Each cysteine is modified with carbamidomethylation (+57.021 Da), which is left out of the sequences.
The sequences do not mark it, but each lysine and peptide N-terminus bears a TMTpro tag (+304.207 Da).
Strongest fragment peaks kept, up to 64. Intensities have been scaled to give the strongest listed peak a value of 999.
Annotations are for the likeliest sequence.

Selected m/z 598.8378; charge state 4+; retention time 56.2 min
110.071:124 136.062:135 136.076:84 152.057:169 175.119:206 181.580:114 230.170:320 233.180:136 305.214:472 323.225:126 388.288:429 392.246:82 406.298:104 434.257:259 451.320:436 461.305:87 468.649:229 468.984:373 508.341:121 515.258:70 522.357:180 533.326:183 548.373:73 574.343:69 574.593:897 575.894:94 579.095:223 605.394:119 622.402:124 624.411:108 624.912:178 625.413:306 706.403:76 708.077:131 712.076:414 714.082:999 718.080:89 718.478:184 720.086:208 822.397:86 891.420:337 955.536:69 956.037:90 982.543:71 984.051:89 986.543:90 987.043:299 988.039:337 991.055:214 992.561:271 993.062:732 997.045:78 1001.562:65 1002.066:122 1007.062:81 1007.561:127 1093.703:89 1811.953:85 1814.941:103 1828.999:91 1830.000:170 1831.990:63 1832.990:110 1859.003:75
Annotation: 305.21 is whole tag, 434.26 is b1, 451.32 is y1, 468.65 is y7^3, 468.98 is y7^3 M+1, 522.36 is y2, 533.33 is b2, 574.34 is precursor-H3PO4^4, 575.89 is y5^2, 718.48 is y4, 822.40 is b4, 891.42 is b5-H3PO4
Proposed peptides:
- EVCES(+79.97)PRKPVAK [high, 99%]
Mods: phosphorylation on S5 | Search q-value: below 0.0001 | Source protein: Synaptotagmin-11 (SYT11, Q9BT88) | Position in protein: 413-424 | Stretches of unproven order: C3-E4, P6-R7, P9-V10

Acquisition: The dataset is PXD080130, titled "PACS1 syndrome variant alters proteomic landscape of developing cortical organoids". Origin (species): Homo sapiens. Recorded for this sample: material: cortical organoids. Digestion enzyme: trypsin. The instrument was Orbitrap Fusion Lumos, and the fragmentation method was HCD.